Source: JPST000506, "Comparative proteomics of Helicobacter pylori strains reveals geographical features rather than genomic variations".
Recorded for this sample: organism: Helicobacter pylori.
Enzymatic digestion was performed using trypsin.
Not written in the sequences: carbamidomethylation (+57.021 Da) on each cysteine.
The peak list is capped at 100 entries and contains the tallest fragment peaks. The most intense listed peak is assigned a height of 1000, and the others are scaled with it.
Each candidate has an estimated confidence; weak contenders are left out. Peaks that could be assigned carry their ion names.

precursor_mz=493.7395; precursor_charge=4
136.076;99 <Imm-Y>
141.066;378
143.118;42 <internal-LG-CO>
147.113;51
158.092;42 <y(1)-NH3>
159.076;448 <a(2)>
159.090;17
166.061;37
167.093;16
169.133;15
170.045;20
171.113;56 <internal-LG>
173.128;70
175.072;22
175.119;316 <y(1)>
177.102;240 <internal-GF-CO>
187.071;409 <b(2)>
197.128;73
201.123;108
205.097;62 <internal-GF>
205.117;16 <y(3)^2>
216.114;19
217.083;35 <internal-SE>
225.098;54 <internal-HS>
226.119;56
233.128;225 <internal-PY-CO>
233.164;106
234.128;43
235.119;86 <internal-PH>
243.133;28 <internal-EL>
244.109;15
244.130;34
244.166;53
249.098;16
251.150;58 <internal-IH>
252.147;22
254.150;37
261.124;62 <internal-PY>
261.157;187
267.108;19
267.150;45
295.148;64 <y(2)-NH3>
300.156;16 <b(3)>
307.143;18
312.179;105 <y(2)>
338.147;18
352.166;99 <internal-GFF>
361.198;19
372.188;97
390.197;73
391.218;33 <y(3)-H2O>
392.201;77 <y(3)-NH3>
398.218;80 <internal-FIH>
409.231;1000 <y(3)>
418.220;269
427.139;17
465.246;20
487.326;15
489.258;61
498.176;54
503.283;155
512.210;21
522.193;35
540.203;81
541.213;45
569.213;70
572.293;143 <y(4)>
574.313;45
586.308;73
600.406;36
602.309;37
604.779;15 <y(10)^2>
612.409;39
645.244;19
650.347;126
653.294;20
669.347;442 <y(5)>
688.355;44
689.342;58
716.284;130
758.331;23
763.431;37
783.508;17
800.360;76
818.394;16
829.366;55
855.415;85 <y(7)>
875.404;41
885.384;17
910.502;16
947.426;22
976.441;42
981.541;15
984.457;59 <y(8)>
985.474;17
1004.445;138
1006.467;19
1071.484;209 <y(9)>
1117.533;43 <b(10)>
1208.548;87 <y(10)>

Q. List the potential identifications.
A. GELGFFIHSEGEPYPHR
Probability: 0.99

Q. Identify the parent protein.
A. NADH-quinone oxidoreductase subunit D (nuoD, O25853, Helicobacter pylori), residues 351 to 367.

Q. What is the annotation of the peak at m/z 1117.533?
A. The ion at m/z 1117.533 is b(10), corresponding to the first 10 residues (GELGFFIHSE), charge 1+.